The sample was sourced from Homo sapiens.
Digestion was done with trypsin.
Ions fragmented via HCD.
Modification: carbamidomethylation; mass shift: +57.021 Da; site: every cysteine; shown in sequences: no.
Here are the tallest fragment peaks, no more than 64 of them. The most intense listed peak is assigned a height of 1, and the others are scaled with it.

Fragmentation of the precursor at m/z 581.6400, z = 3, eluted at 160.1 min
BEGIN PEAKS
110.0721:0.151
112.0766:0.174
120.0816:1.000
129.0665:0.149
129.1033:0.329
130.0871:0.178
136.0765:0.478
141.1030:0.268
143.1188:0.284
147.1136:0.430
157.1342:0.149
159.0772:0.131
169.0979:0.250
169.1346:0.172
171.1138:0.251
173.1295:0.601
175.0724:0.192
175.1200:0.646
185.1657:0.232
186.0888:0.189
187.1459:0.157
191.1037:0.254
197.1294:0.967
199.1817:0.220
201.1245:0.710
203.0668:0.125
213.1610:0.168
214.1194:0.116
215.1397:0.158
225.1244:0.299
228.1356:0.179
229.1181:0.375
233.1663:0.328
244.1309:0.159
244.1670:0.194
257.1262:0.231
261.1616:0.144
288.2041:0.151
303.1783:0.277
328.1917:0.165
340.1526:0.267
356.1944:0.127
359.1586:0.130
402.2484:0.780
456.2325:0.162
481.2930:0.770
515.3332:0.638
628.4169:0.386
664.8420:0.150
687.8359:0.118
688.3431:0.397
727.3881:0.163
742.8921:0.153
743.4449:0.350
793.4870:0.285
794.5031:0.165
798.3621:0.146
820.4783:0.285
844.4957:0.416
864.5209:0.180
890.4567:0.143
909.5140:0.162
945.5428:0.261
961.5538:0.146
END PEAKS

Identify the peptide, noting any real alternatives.
#1 [Gln->pyro-Glu]-QIDSGSNLTTDLIVQR | very high

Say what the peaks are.
197.1294: a2
402.2484: y3
175.1200: y1
515.3332: y4
844.4957: y7
628.4169: y5
743.4449: y6
225.1244: b2
303.1783: y2
340.1526: b3
945.5428: y8
798.3621: b8

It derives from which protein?
Ethanolamine-phosphate cytidylyltransferase (PCYT2, Q99447), residues 333 to 348.